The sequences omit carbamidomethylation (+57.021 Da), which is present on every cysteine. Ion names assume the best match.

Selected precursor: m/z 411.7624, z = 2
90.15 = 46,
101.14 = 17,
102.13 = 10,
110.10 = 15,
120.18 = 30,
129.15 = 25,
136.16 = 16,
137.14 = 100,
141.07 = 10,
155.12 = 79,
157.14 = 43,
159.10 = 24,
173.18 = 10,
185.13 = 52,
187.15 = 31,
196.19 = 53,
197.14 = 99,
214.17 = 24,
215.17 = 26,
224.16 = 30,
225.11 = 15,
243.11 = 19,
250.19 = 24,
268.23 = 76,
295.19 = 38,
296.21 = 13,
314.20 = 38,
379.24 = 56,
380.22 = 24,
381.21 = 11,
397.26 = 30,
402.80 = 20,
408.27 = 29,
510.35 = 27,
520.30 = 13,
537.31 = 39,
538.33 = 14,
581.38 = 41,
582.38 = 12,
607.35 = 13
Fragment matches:
y1-H2O+	137.14
y1+	155.12
y2+	268.23
y5+	581.38
b5-H2O+	537.31
b3-H2O+	295.19
y3+	397.26
b2-H2O+	224.16
b4-H2O+	408.27
y4+	510.35
y2-H2O+	250.19
a2+	214.17
precursor-H2O++	402.80
a1+	101.14
y5+ iso1	582.38
Interpretation: QLAIELK[Label:13C(6)15N(2)]
Match probability: 99%
Close rivals: none found
Modifications: a heavy SILAC label on K7 | Chemical formula: C31[13C]6H67N7[15N]2O11 | Error: +0.1 ppm | Explained intensity: 45% | Bond coverage: 5 of 6 | From protein: Serine/threonine-protein kinase N1 (PKN1, Q16512) | Taxon: Homo sapiens | Observed mass: 821.510 Da

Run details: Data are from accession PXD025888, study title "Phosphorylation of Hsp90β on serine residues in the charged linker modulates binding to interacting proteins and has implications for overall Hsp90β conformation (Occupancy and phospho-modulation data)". Source organism: Homo sapiens. The mass spectrometer was Orbitrap Fusion. Expect fragment mass errors of up to 0.5 m/z.